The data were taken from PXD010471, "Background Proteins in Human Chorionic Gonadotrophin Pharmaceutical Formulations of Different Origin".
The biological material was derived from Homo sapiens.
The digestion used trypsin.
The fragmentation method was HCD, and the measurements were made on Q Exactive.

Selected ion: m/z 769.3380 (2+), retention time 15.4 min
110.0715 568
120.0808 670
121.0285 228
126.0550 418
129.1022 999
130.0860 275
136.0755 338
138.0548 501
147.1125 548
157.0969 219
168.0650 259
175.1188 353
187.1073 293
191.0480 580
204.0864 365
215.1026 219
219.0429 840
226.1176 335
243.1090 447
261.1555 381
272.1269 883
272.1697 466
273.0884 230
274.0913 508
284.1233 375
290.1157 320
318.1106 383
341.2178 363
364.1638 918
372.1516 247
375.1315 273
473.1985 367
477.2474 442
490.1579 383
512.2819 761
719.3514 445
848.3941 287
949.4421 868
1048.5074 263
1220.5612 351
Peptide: DCVGDVTENQICNK
Match confidence: 0.99
Modifications: none; Formula: C60H100N18O25S2; Calculated mass: 1536.6548 Da; Error: +4.3 ppm; Cleavages seen: 11 of 13; Protein's organism: Homo sapiens; Observed mass: 1536.661 Da
Identified fragments: 129.1022 is y1-18, 130.0860 is y1-17, 147.1125 is y1, 157.0969 is int. VG, 187.1073 is int. DV-28, 191.0480 is a2, 215.1026 is int. DV, 219.0429 is b2, 243.1090 is int. NQ, 261.1555 is y2, 290.1157 is a3, 318.1106 is b3, 364.1638 is y3, 372.1516 is int. ENQ, 375.1315 is b4, 473.1985 is int. TENQ, 477.2474 is y4, 490.1579 is b5, 719.3514 is y6, 848.3941 is y7, 949.4421 is y8, 1048.5074 is y9, 1220.5612 is y11